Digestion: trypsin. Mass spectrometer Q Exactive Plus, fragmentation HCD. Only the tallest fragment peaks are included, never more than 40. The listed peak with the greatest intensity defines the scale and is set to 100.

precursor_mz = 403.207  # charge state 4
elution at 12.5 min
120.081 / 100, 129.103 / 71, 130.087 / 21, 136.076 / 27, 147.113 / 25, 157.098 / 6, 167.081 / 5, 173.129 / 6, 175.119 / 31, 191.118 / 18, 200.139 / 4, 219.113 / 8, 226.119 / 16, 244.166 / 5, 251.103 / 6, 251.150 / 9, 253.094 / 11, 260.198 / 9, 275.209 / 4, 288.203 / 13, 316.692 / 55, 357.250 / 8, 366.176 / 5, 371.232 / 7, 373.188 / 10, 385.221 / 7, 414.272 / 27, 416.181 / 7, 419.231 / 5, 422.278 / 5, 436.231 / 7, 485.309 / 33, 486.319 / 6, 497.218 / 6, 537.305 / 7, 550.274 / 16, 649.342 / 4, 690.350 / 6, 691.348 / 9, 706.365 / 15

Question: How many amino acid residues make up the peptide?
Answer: Residue count: 13.

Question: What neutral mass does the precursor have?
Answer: Using (m/z − 1.00728) × 4, the mass is 1608.799 Da.

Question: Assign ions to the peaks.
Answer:
120.081	F immonium
129.103	y1-H2O
130.087	y1-NH3
136.076	Y immonium
147.113	y1
275.209	y2
366.176	int(LHD)
416.181	int(GDKD)
419.231	y7^2
422.278	y3
497.218	b4
537.305	y4

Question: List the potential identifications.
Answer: MLHDYIGDKDFKK (99%)

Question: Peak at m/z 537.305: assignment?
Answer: The peak at m/z 537.305 belongs to y4, i.e. the last 4 residues (DFKK), charge 1+.

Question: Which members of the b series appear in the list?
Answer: b4.

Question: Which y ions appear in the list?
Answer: y1, y2, y3, y4 and y7.

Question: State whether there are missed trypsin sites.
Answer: The missed-cleavage count is 2, with no cut after K9 and K12.